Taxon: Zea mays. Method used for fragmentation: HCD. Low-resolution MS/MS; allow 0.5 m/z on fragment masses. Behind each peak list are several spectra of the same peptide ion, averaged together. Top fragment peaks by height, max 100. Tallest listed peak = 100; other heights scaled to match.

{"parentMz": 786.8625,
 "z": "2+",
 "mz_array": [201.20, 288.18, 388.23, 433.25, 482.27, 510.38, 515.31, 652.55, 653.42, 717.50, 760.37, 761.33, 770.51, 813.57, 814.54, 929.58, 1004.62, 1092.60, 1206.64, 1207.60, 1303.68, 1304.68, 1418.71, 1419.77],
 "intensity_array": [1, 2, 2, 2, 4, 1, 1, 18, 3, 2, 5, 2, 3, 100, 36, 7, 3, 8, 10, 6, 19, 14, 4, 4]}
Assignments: b5 at 482.27, y4-NH3 at 515.31, y11^2 at 652.55, b7 at 760.37, b7 iso1 at 761.33, y7 at 813.57, y7 iso1 at 814.54, y10 at 1206.64, y10 iso1 at 1207.60, y11 at 1303.68, y11 iso1 at 1304.68, y12 at 1418.71, y12 iso1 at 1419.77
Peptide call: GPDPDYDPALDIER 0.90
PTMs: none | Elemental formula: C68H101N17O26 | Share of listed intensity explained: 87% | Backbone bonds with an ion: 5 of 13